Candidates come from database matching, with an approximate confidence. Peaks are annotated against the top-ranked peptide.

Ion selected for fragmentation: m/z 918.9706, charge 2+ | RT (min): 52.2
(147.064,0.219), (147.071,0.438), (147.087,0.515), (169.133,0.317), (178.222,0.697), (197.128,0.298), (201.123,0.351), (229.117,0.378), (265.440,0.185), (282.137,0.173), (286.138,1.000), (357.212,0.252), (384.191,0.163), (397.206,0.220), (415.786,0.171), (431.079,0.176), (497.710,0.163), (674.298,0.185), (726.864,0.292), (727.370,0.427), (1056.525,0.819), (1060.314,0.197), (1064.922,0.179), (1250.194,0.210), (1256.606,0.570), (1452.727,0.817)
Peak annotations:
* 1056.53 = y9+
* 1256.61 = y11+
* 1452.73 = y13+
* 726.86 = y13++
* 229.12 = b2+
* 286.14 = b3+
* 201.12 = a2+
* 169.13 = int(VP-CO)
* 197.13 = int(VP)
* 397.21 = int(PVAE)
* 727.37 = y13++ 13C
Likeliest peptide: DIGVPVAEPAENLDEIR 0.90
Modified residues: none
Mass error: +0.1 ppm
Bond coverage: 5 of 16
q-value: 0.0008
Source protein: SAM-dependent methyltransferase (MSMEI_4591, I7G5V2)
Protein's organism: Mycolicibacterium smegmatis
Neutral mass: 1835.927 Da
Order not fixed by the main ion series: D1-I2, P5-V6, A7-E8, P9-R17

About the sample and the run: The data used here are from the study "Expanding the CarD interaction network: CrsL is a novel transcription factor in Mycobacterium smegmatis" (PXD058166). Species of origin: Mycolicibacterium smegmatis. Experimental condition: material: cells; genotype: wild type (untagged); time: stationary phase (24 h); medium: Middlebrook 7H9 with 0.2% glycerol and 0.05% Tween 80; extract: anti-FLAG immunoprecipitation eluate. Enzyme: trypsin. Fragmentation was carried out by HCD, with Orbitrap Fusion Lumos as the instrument.